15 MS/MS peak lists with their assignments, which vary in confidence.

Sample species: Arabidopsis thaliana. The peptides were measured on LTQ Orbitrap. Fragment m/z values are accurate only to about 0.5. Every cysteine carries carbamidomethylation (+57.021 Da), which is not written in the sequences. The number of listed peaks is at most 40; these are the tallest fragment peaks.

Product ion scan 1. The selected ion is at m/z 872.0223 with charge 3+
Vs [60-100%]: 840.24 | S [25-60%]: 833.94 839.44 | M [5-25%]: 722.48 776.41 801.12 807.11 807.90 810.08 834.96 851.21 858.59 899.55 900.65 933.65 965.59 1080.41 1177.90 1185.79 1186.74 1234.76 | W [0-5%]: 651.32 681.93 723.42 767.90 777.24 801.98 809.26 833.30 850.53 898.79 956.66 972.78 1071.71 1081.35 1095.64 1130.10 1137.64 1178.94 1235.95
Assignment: VNELSKDIGS(+79.97)ES(+79.97)TEDQAM(+15.99)EDIK
Confidence: 55%
Runners-up: VNELSKDIGS(+79.97)EST(+79.97)EDQAM(+15.99)EDIK, 25%; VNELSKDIGSES(+79.97)T(+79.97)EDQAM(+15.99)EDIK, 10%
Localization is not certain.
Assignments under the best match: y5 at 651.32, y6 at 722.48, y7 at 850.53, y8 at 965.59, y11++ at 681.93, y14++ at 858.59, y20+++ at 801.12, b8 at 899.55, b9 at 956.66, b21++ at 1234.76, b14-H3PO4++ at 776.41, b15-H3PO4++ at 833.94, b17-H3PO4++ at 933.65, b21-H3PO4++ at 1185.79, p-H3PO4+++ at 839.44

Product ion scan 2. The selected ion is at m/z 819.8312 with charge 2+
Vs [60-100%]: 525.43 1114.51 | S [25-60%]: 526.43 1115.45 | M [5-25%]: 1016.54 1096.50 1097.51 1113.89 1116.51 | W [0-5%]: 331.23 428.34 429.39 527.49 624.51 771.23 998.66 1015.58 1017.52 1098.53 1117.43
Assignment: no peptide assigned

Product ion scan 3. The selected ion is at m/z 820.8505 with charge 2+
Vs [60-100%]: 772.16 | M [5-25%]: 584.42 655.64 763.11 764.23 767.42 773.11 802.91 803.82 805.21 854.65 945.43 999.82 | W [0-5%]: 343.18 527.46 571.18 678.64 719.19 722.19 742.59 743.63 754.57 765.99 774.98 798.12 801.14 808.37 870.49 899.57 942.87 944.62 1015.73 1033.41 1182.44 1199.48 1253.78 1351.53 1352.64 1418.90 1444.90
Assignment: LGSGSGS(+79.97)ASDSAGPSAPR
Confidence: 85%
Runners-up: LGS(+79.97)GSGSASDSAGPSAPR, 5%; LGSGSGSAS(+79.97)DSAGPSAPR, 5%
Localization is not certain.
Modified residues: phosphorylation on S7
Cleavages seen: 7 of 17
Protein match: bZIP transcription factor 18 (BZIP18, O22873)
Position in protein: 77-94
Taxon: Arabidopsis thaliana
Assignments under the best match: y3 at 343.18, y5 at 527.46, y6 at 584.42, y7 at 655.64, y8 at 742.59, y10 at 944.62, y11 at 1015.73, b10 at 899.57, b16-H2O at 1351.53, p-H3PO4++ at 772.16

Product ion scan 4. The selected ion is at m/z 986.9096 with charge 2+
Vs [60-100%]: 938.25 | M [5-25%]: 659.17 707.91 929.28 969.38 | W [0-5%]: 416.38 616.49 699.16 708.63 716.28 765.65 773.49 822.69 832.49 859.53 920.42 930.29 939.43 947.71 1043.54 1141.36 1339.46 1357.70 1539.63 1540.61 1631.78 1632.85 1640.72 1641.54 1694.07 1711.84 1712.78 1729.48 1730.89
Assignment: (+42.01)-ASENN(+0.98)GSRS(+79.97)DSESITAPK
Confidence: 95%
Runners-up: none
Modified residues: acetylation on the N-terminus, deamidation on N5 and phosphorylation on S9
Cleavages seen: 3 of 17
Protein match: GDP-mannose 4,6 dehydratase 2 (MUR1, P93031)
Position in protein: 2-19
Taxon: Arabidopsis thaliana
Assignments: y8 at 832.49, y13++ at 707.91, y15++ at 822.69, b10 at 1141.36, y9-H2O at 929.28, y13-H3PO4++ at 659.17, y13-H2O++ at 699.16, b10-H3PO4 at 1043.54, b14-H2O at 1539.63, b15-H2O at 1640.72, b16-H3PO4 at 1631.78, b16-H2O at 1711.84, p-H3PO4++ at 938.25, y9-H2O isotope at 930.29, b16-H3PO4 isotope at 1632.85

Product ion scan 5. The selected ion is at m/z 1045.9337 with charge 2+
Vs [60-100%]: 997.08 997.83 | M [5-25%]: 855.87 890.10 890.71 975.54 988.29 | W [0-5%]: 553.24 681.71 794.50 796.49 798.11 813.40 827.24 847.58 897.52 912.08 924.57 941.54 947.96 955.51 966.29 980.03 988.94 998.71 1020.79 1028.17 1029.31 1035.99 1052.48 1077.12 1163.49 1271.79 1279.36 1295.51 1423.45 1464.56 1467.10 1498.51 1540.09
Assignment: TLS(+79.97)GNDKDQSGGEEETTSR
Confidence: 60%
Runners-up: T(+79.97)LSGNDKDQSGGEEETTSR, 40%
Localization is not certain.
Protein match: Splicing factor-like protein 1 (SF1, Q9LU44)
Position in protein: 75-93
Taxon: Arabidopsis thaliana
Assignments under the best match: y10 at 1052.48, y12 at 1295.51, b5 at 553.24, b7 at 796.49, b14 at 1498.51, y11-NH3 at 1163.49, y17-H3PO4++ at 890.10, b8-H3PO4 at 813.40, b9-H3PO4 at 941.54, b13-H3PO4 at 1271.79, p-H3PO4++ at 997.08

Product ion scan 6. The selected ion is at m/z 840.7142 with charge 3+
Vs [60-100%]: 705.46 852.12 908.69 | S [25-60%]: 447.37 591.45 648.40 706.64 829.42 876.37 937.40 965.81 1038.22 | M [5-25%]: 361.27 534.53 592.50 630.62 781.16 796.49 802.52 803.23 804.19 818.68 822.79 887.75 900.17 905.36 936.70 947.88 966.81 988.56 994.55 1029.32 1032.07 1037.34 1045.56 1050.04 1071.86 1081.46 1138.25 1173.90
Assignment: not identified

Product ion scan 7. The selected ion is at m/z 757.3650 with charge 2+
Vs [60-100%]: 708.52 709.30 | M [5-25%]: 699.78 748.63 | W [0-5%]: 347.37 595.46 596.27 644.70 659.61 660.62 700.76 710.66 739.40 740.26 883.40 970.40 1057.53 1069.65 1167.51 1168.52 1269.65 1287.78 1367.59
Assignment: LITESSGS(+79.97)PSKAEK
Confidence: 70%
Runners-up: LITESSGSPS(+79.97)KAEK, 25%
Localization is not certain.
Protein match: Exocyst complex component SEC5A (SEC5A, Q8S3U9)
Position in protein: 203-216
Taxon: Arabidopsis thaliana
Assignments under the best match: y3 at 347.37, y6 at 659.61, y12 at 1287.78, y12++ at 644.70, b11 at 1167.51, b13 at 1367.59, y12-H3PO4++ at 595.46, b11-H3PO4 at 1069.65, b13-H3PO4 at 1269.65, p-H3PO4++ at 708.52, p-H2O++ at 748.63, y6 isotope at 660.62

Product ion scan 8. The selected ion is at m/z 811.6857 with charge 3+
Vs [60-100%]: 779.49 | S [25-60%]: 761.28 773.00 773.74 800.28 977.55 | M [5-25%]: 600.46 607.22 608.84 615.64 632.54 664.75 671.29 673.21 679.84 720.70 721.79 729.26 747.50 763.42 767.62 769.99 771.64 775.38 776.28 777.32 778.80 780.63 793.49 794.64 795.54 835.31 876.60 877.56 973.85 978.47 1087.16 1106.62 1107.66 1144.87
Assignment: unassigned

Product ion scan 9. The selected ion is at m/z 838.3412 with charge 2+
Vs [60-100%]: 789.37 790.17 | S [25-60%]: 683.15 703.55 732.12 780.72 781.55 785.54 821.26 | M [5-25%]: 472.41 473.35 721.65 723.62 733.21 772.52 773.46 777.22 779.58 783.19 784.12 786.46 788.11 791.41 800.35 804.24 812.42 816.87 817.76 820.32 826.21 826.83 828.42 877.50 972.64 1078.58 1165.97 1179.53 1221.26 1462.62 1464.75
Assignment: NVGPETSNSGYGS(+79.97)GNR
Confidence: 85%
Runners-up: NVGPETSNSGY(+79.97)GSGNR, 10%
Localization is not certain.
Modified residues: phosphorylation on S13
Cleavages seen: 6 of 15
Protein match: Casein kinase 1-like protein 3 (CKL3, Q93Z18)
Position in protein: 388-403
Taxon: Arabidopsis thaliana
Assignments under the best match: y8 at 877.50, y10 at 1078.58, y11 at 1179.53, y13++ at 703.55, y14 at 1462.62, y14++ at 732.12, y15++ at 781.55, y5-H3PO4 at 472.41, y7-NH3 at 773.46, y8-H3PO4 at 779.58, y14-H3PO4++ at 683.15, p-H3PO4++ at 789.37

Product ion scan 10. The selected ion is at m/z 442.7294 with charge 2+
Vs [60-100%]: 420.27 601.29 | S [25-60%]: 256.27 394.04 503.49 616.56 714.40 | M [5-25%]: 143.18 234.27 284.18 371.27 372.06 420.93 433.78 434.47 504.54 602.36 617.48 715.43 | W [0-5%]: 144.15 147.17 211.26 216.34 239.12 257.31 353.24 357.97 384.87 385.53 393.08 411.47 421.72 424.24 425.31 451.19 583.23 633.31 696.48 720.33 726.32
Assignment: ALVS(+79.97)TVSK
Confidence: 85%
Runners-up: ALVST(+79.97)VSK, 15%
Localization is not certain.
Modified residues: phosphorylation on S4
Cleavages seen: 4 of 7
Assignments under the best match: y1 at 147.17, y2 at 234.27, y5 at 601.29, b3 at 284.18, b4 at 451.19, y5-H3PO4 at 503.49, b4-H3PO4 at 353.24, b6-H2O at 633.31, b7-H2O at 720.33, a3 at 256.27, p-H3PO4++ at 394.04, p-H2O++ at 433.78, y5-H3PO4 isotope at 504.54

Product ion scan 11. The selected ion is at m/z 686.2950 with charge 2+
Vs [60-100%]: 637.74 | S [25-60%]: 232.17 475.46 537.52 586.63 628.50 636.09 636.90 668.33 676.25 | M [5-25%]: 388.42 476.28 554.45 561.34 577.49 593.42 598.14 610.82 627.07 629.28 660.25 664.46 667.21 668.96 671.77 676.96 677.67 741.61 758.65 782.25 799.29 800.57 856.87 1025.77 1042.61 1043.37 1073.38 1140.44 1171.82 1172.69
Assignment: SLGEEDS(+79.97)VSGVGR
Confidence: 90%
Runners-up: SLGEEDSVS(+79.97)GVGR, 5%
Localization is not certain.
Modified residues: phosphorylation on S7
Cleavages seen: 5 of 12
Protein match: BEL1-like homeodomain protein 1 (BLH1, Q9SJ56)
Position in protein: 341-353
Taxon: Arabidopsis thaliana
Assignments under the best match: y2 at 232.17, y4 at 388.42, y5 at 475.46, y7 at 741.61, y11 at 1171.82, y11++ at 586.63, b11 at 1140.44, y8-H3PO4 at 758.65, y11-H3PO4++ at 537.52, b11-H3PO4 at 1042.61, p-H3PO4++ at 637.74, p-H2O++ at 677.67, y5 isotope at 476.28

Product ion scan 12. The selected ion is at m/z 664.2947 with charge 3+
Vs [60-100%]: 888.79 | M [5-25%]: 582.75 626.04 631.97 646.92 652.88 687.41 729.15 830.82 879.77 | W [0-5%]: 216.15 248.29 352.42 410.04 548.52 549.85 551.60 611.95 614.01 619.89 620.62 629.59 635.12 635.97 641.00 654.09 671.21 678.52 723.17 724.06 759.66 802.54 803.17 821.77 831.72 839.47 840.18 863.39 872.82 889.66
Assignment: SQN(+0.98)GFTSS(+79.97)PADDVKVETK
Confidence: 90%
Runners-up: SQN(+0.98)GFTS(+79.97)SPADDVKVETK, 10%
Localization is not certain.
Modified residues: deamidation on N3 and phosphorylation on S8
Cleavages seen: 8 of 17
Assignments under the best match: y2 at 248.29, y6++ at 352.42, y10++ at 551.60, y12++ at 678.52, y13++ at 729.15, y14++ at 802.54, y15++ at 830.82, y16++ at 888.79, b2 at 216.15, y11-H2O++ at 626.04, y16-H3PO4++ at 839.47, b16-H2O++ at 863.39, y16-H2O++ or y16-NH3++ at 879.77

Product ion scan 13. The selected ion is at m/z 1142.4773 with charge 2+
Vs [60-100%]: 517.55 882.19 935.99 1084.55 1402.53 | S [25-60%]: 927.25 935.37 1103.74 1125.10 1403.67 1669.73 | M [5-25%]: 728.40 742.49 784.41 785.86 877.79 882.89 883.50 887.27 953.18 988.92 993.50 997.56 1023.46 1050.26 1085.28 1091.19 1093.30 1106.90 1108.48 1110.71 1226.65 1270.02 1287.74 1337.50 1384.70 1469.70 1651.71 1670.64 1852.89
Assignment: no peptide assigned

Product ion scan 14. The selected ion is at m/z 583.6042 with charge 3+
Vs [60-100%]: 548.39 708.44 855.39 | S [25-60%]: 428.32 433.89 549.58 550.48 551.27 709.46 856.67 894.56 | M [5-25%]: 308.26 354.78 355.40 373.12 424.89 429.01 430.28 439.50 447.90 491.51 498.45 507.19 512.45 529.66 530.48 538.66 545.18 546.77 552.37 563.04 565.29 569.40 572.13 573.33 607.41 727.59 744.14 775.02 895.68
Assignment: T(+79.97)PSKISSIFCGTQDK
Confidence: 45%
Runners-up: TPS(+79.97)KISSIFCGTQDK, 30%; TPSKIS(+79.97)SIFCGTQDK, 10%
Localization is not certain.
Protein match: LIM domain-containing protein PLIM2b (PLIM2B, Q1ECF5)
Position in protein: 89-103
Taxon: Arabidopsis thaliana
Assignments under the best match: y5 at 548.39, y6 at 708.44, y6++ at 354.78, y7 at 855.39, y7++ at 428.32, y10++ at 572.13, b5 at 607.41, b8 at 894.56, b8++ at 447.90, y10-H2O++ at 563.04, b9-H2O++ at 512.45, p-H3PO4+++ at 551.27, y5 isotope at 549.58, y6 isotope at 709.46, b8 isotope at 895.68

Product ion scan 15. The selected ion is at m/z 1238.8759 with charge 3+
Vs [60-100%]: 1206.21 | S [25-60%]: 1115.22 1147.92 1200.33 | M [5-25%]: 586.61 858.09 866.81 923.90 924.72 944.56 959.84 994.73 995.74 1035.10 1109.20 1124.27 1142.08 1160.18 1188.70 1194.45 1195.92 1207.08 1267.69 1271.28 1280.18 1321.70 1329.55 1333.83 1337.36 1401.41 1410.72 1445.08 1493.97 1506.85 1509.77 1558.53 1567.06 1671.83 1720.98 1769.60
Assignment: none found